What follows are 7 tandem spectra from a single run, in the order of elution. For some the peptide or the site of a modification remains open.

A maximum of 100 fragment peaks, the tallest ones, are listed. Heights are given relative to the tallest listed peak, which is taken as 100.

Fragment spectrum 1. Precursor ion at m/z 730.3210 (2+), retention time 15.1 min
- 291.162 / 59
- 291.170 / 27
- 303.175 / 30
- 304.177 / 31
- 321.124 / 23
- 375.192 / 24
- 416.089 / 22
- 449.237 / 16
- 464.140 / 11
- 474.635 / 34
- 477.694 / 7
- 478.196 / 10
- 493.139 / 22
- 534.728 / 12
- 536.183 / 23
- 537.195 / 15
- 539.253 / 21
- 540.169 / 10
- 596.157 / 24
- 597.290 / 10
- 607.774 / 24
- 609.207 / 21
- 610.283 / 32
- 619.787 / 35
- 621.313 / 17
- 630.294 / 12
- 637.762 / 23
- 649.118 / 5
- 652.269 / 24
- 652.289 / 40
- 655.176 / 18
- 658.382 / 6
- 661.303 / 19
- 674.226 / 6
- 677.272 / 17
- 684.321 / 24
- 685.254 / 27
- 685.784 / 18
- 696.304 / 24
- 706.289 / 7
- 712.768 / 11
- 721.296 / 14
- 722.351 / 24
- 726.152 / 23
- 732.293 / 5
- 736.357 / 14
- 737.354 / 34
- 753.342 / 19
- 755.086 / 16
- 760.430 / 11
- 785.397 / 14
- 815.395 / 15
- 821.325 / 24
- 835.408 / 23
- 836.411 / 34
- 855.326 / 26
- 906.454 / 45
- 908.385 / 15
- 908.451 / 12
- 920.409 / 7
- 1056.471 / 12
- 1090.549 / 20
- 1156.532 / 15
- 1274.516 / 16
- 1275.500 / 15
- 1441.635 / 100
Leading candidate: GTM[Oxidation]TM[Oxidation]AVESAGTSGK
Probability correct: 90%
Lower-ranked matches: none found
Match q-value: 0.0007
Marked peaks:
291.17,y3
375.19,y4-NH3
449.24,y5
536.18,b5-H2O
706.29,b7-H2O
736.36,y8
835.41,y9
906.45,y10

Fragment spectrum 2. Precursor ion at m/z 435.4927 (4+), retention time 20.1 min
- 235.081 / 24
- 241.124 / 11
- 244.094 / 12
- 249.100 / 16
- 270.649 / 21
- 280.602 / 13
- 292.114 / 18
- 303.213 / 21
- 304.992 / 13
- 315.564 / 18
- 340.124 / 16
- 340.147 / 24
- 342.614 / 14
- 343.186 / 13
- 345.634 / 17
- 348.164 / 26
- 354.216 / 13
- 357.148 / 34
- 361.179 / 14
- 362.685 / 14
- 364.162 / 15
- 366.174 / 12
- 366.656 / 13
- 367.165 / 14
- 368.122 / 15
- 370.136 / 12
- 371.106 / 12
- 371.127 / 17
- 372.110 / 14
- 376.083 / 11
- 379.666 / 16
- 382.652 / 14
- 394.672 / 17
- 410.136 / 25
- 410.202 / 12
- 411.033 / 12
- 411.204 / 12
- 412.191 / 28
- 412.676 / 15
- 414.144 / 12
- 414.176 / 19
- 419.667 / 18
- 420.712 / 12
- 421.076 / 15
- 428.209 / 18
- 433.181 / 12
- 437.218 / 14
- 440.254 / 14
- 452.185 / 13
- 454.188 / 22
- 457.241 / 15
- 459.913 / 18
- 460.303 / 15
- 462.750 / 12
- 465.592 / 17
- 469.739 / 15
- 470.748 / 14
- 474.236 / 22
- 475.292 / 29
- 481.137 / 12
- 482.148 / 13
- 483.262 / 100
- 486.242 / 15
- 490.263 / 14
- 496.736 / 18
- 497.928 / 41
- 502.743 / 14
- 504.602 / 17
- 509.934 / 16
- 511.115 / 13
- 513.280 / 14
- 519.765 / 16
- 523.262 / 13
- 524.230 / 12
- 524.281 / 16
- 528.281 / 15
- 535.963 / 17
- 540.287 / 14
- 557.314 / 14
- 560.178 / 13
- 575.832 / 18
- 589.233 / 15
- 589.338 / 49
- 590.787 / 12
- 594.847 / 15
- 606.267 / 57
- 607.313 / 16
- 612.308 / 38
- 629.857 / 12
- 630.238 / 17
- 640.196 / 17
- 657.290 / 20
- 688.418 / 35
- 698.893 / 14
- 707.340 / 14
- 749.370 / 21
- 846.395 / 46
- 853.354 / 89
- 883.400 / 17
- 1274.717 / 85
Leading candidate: VLDHSTREIVNTAKR
Probability correct: 90%
Lower-ranked matches: none found
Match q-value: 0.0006
Marked peaks:
303.21,y2
469.74,b8++
475.29,y4
589.34,y5
688.42,y6
1274.72,y11

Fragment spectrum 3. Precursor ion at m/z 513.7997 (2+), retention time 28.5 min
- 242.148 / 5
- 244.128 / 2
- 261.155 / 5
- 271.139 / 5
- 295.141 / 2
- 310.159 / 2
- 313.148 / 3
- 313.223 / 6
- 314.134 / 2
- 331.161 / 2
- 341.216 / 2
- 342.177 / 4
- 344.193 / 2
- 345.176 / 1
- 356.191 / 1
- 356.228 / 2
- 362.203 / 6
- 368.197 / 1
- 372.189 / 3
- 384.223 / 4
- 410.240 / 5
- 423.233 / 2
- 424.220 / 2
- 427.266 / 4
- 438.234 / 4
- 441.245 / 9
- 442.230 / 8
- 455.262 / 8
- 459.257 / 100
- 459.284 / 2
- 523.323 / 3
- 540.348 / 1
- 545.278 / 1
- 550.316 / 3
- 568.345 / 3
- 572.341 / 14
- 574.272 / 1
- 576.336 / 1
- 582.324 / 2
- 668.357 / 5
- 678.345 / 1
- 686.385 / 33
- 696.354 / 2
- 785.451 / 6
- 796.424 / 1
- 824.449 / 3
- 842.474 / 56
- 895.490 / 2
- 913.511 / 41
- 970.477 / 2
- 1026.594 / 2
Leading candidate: IAGVNIPTNK
Probability correct: 99%
Lower-ranked matches: none found
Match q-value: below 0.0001
Marked peaks:
242.15,b3
244.13,y2-NH3
261.16,y2
271.14,int GVN
313.22,a4
341.22,b4
342.18,int AGVN
344.19,y3-H2O
345.18,y3-NH3
362.20,y3
384.22,y7-H2O++
427.27,a5
438.23,b5-NH3
441.25,y4-H2O
442.23,y4-NH3
455.26,b5
459.26,y4
540.35,a6
568.35,b6
572.34,y5
686.39,y6
785.45,y7
842.47,y8
913.51,y9
1026.59,p

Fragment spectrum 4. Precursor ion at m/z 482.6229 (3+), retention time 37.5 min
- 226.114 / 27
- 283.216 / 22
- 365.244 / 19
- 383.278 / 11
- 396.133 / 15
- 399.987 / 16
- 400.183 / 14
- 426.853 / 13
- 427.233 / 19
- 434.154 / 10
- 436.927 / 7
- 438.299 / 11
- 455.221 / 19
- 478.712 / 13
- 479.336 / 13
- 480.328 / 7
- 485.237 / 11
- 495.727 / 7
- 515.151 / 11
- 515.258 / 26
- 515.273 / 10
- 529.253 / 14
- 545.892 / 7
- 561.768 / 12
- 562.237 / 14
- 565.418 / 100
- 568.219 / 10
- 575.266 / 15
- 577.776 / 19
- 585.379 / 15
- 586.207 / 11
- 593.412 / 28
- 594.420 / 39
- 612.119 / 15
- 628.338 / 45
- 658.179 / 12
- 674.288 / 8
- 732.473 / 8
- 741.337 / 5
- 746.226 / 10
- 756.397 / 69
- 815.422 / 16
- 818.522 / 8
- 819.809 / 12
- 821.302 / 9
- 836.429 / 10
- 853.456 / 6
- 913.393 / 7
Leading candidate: LRIPLPGAIDQPR
Probability correct: 99%
Lower-ranked matches: none found
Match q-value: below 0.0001
Marked peaks:
365.24,b7-H2O++
383.28,b3
427.23,y8++
480.33,b4
515.26,y4
565.42,a5
593.41,b5
628.34,y5
756.40,y7
818.52,b8
836.43,y8-NH3
853.46,y8

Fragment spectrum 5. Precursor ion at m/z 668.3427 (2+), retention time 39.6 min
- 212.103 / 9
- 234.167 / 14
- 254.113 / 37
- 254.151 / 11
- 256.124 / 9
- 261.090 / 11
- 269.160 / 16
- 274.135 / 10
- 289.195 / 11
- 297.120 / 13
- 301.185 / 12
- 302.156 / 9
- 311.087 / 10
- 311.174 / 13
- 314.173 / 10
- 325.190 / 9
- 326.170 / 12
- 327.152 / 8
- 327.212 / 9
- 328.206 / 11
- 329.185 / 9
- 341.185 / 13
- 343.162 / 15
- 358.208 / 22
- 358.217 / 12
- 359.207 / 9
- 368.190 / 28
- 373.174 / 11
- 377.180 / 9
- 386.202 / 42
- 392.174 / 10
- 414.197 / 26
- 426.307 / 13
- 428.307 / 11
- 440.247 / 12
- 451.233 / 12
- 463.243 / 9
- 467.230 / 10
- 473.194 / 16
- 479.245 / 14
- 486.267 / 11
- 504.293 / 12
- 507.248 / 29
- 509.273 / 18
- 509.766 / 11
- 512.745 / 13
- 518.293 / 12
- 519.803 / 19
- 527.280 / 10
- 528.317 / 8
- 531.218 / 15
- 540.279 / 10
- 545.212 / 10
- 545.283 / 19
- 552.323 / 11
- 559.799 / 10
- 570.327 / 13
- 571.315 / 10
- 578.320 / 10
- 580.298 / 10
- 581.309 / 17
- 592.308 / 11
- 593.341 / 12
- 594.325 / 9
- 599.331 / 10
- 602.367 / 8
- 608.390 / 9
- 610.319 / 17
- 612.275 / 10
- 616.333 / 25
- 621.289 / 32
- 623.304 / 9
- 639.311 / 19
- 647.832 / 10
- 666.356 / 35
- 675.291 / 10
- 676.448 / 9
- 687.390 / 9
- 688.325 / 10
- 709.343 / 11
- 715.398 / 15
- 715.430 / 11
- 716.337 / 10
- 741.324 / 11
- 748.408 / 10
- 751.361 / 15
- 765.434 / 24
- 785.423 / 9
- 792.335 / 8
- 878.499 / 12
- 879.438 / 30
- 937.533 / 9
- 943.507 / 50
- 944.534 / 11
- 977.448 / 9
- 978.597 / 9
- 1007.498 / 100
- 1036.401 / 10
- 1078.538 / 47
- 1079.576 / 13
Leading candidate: SGLAGADVVM[Oxidation]MLR
Probability correct: 40%
Lower-ranked matches: SGLAGADVVMM[Oxidation]LR (confidence 35%); STTAALAVNPDLY (confidence 10%)
Marked peaks, assuming the first:
301.19,a4
311.17,b4-H2O
329.19,b4
358.21,a5
368.19,b5-H2O
386.20,b5
467.23,y8-NH3++
879.44,y7
1007.50,y9
1078.54,y10

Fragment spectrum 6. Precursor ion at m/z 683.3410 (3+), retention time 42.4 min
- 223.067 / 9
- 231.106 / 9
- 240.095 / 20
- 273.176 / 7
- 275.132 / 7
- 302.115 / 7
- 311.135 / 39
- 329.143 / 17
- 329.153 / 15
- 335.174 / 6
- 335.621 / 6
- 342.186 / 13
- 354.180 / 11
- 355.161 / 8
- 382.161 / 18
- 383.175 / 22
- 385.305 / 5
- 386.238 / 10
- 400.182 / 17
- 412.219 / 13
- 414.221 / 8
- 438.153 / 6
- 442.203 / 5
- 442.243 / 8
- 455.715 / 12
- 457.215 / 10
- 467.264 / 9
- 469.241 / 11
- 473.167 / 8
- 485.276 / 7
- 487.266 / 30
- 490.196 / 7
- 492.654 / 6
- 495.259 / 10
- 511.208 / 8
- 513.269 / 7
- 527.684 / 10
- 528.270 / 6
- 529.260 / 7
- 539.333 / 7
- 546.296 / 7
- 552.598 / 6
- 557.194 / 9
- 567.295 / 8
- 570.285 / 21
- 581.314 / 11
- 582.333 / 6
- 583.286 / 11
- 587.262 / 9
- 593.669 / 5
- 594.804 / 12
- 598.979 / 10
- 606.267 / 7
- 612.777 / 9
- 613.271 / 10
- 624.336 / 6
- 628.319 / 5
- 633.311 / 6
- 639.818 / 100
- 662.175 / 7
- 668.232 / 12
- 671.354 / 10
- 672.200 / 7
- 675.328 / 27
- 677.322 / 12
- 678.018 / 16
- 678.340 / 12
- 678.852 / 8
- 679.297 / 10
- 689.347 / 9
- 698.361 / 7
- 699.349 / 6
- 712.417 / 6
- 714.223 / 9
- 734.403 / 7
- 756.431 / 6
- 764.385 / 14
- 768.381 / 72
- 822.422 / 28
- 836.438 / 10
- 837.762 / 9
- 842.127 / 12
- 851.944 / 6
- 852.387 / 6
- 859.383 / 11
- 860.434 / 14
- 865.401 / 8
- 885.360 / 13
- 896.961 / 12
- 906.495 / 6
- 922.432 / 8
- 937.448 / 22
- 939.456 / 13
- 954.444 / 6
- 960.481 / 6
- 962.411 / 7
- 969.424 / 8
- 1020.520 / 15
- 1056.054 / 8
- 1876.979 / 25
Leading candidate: EQAALWAPMLDPTHPGWK
Probability correct: 99%
Lower-ranked matches: none found
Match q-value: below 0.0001
Marked peaks:
240.10,b2-H2O
311.14,b3-H2O
329.14,b3
342.19,int PML
354.18,y6-H2O++
400.18,b4
442.24,int AALW
487.27,y4
495.26,b5-H2O
513.27,b5
624.34,y5
639.82,y11++
671.35,a6
675.33,y12++
699.35,b6
768.38,y13++
822.42,y7
860.43,y15++
937.45,y8

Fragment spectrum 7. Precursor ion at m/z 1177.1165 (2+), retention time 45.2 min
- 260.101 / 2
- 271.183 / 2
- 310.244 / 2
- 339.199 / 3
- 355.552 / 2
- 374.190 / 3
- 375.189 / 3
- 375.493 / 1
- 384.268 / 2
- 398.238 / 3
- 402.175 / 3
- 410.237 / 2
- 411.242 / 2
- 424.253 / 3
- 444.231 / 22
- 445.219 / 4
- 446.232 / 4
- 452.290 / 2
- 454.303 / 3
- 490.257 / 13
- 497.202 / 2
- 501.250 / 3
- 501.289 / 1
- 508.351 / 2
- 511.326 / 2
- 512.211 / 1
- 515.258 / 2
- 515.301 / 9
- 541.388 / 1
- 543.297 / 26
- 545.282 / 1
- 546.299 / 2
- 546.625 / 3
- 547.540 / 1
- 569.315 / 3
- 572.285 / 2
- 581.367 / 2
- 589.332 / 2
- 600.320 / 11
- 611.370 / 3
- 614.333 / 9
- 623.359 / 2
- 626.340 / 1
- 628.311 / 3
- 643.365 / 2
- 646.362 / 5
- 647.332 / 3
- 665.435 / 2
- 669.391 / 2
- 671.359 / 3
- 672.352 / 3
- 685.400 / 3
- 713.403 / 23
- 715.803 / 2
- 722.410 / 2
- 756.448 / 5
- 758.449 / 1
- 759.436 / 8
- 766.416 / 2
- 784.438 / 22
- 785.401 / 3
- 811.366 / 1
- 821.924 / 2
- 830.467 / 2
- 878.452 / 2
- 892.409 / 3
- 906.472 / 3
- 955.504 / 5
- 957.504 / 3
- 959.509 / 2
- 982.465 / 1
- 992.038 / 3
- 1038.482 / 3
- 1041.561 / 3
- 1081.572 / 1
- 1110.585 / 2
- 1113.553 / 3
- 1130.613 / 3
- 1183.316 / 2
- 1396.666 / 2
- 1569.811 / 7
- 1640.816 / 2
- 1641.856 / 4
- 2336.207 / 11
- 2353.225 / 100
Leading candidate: C[Carbamidomethyl]IVAVGIAPNNDGLEALGVSLDR
Probability correct: 99%
Lower-ranked matches: none found
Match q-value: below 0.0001
Marked peaks:
444.23,b4
490.26,y4
515.30,a5
543.30,b5
589.33,y5
600.32,b6
646.36,y6
713.40,b7
756.45,a8
759.44,y7
766.42,b8-H2O
784.44,b8
785.40,y15++
830.47,y8
955.50,y19++
959.51,y9
1569.81,y15
1640.82,y16
2353.23,p

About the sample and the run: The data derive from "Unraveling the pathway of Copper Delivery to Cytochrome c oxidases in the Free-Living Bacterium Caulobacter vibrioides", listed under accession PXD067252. The sample under study is from Caulobacter vibrioides NA1000. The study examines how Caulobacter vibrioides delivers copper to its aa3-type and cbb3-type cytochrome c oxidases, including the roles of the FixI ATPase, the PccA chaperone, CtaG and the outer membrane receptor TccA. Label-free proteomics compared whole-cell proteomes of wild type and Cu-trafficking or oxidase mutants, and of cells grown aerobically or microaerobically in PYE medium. Conditions of this sample: strain: NA1000; material: whole cells. The protease used was trypsin. MS/MS acquired on timsTOF Pro.